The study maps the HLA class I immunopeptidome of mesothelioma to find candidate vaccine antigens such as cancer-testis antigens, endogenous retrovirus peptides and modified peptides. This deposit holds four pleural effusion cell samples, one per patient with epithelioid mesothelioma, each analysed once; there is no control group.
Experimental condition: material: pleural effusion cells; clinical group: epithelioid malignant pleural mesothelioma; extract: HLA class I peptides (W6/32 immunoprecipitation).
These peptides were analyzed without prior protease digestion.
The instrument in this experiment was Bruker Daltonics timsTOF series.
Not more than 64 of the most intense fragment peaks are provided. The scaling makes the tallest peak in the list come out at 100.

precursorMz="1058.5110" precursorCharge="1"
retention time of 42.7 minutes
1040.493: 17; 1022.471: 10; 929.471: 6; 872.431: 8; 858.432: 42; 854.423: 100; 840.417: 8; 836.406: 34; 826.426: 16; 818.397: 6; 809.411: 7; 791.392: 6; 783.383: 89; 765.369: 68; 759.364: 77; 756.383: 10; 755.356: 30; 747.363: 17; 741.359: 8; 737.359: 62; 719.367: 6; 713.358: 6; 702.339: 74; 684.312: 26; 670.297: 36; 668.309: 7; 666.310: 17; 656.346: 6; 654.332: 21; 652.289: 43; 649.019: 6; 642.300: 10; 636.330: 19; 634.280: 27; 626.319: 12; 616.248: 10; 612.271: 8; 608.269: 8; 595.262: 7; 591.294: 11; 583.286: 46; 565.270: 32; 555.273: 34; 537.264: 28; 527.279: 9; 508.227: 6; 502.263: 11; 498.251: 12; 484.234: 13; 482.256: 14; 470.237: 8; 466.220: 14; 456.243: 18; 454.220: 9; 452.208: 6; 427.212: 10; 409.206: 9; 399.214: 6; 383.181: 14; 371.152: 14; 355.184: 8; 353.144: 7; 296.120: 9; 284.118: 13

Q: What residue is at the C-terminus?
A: Tryptophan, W.

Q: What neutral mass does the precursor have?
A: The value is 1057.504 Da, the product of (m/z − 1.00728) and 1.

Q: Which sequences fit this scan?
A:
1. EAVGPESLAW, 99%

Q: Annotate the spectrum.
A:
mz,ion
284.118,GPE internal
371.152,GPES internal
427.212,PESL internal
454.220,b5
498.251,PESLA internal
642.300,a7
652.289,b7-H2O
670.297,b7
702.339,y6
741.359,y7-H2O
759.364,y7
765.369,b8-H2O
783.383,b8
826.426,a9
836.406,b9-H2O
840.417,y8-H2O
854.423,b9
858.432,y8
929.471,y9
1040.493,precursor-H2O

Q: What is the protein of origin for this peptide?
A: Rho family-interacting cell polarization regulator 1 (RIPOR1, Q6ZS17), residues 470 to 479.

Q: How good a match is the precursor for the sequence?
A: Computed m/z 1058.5153, giving -4.1 ppm error.